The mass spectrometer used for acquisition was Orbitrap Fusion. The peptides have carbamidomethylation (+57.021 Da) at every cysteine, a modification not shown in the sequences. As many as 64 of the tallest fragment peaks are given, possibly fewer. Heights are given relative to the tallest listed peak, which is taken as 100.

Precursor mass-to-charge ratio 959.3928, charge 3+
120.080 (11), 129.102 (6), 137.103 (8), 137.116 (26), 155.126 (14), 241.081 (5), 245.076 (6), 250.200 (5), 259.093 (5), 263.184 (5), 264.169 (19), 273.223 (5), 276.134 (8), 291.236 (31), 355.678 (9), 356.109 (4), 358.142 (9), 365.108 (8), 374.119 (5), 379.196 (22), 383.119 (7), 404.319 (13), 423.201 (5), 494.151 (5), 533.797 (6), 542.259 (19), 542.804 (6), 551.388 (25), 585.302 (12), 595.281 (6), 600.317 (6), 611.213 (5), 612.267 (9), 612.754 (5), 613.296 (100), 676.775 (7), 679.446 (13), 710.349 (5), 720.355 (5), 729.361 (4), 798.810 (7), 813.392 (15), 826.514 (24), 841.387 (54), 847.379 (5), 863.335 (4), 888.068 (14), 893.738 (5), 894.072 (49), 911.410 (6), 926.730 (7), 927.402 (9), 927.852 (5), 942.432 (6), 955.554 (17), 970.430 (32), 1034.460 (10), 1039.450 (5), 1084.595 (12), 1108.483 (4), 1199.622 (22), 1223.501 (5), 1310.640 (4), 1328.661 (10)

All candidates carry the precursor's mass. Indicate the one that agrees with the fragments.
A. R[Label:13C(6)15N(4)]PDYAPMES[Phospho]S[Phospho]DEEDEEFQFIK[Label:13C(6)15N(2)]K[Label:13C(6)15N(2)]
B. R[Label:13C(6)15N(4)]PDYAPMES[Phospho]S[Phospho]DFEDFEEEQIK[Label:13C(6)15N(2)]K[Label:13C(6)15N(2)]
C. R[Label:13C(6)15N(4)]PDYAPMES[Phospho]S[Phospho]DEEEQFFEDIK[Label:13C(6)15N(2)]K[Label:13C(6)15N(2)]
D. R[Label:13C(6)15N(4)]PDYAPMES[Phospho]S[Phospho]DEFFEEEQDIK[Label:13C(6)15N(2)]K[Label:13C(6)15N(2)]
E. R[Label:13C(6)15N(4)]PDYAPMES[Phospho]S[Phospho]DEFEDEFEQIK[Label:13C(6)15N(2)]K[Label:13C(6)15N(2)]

Pick A, R[Label:13C(6)15N(4)]PDYAPMES[Phospho]S[Phospho]DEEDEEFQFIK[Label:13C(6)15N(2)]K[Label:13C(6)15N(2)].

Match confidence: 0.99
Interpreted peaks: 613.30 (b5); 841.39 (b7); 970.43 (b8); 291.24 (y2); 137.12 (y1-18); 551.39 (y4); 826.51 (y6); 379.20 (b3); 1199.62 (y9); 542.26 (b4); 264.17 (b2); 955.55 (y7); 813.39 (a7); 155.13 (y1); 404.32 (y3); 679.45 (y5); 1084.60 (y8); 585.30 (a5); 120.08 (imm. F); 1328.66 (y10); 355.68 (b6(2+)); 358.14 (internal PME); 276.13 (internal FQ); 926.73 (precursor-98(3+)); 245.08 (internal DE); 595.28 (b5-18); 600.32 (y9(2+)); 942.43 (a8); 533.80 (y8-18(2+)); 542.80 (y8(2+)); 273.22 (y2-18); 374.12 (internal DEE); 250.20 (internal IK[Label:13C(6)15N(2)]); 1039.45 (b9-98); 720.36 (y11-18(2+)); 259.09 (internal EE); 241.08 (internal EE-18); 423.20 (internal FQF); 710.35 (b6); 729.36 (y11(2+)); 356.11 (internal DEE-18)